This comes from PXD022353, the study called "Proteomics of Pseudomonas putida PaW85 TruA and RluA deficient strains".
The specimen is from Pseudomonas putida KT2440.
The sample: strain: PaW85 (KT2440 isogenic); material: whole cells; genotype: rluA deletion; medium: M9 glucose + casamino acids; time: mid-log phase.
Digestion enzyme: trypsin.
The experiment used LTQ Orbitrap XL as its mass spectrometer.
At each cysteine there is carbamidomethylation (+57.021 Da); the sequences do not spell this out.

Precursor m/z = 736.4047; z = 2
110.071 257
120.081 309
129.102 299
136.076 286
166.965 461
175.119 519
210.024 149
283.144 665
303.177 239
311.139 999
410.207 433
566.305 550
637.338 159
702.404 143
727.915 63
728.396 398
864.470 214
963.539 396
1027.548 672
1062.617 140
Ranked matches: {"FYVVVNIAPHNAK": 0.99}
Mods: none
Monoisotopic mass: 1470.7983 Da
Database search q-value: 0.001
Protein match: Peptidase (yegQ, Q88KT3)
Residues: 47-59
Organism: Pseudomonas putida
Order taken from the database: F1-Y2, N6-I7, P9-K13
Peaks accounted for: 566.305 y5 | 637.338 y6 | 864.470 y8 | 963.539 y9 | 1062.617 y10 | 311.139 b2 | 410.207 b3 | 129.102 y1-H2O | 283.144 a2 | 110.071 immonium H | 120.081 immonium F | 136.076 immonium Y